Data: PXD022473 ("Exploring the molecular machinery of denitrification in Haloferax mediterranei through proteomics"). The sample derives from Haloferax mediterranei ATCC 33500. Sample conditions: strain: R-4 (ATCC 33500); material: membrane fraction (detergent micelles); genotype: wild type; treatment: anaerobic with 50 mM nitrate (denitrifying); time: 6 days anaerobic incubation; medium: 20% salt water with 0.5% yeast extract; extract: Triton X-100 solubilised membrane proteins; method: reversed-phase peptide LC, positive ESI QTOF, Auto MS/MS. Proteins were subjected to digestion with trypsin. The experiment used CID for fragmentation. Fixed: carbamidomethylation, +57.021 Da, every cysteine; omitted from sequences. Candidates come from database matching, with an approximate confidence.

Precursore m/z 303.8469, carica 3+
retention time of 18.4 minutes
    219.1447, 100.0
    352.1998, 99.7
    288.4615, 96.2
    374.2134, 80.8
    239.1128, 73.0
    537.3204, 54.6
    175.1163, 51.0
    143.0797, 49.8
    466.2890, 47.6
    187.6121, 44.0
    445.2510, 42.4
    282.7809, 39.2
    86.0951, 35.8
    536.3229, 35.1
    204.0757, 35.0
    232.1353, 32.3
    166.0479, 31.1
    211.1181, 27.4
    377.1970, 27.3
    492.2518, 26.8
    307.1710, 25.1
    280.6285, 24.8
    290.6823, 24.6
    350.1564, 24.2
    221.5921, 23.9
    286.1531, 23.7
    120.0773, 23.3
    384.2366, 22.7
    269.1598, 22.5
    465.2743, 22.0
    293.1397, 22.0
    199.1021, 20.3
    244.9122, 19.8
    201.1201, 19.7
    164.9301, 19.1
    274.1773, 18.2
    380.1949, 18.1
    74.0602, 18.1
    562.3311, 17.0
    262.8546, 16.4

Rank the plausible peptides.
THLLAAQR (prob. 98%)

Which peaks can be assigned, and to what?
175.1163 is y(1) | 374.2134 is y(3) | 187.6121 is y(3)(2+) | 445.2510 is y(4) | 239.1128 is b(2) | 352.1998 is b(3) | 465.2743 is b(4) | 536.3229 is b(5) | 286.1531 is y(2)-17 | 74.0602 is a(1) | 211.1181 is a(2) | 86.0951 is L/I immonium

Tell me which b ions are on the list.
b2, b3, b4 and b5.

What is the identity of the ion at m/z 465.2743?
The peak at m/z 465.2743 is the ion b(4), which here means the first 4 residues (THLL), charge 1+.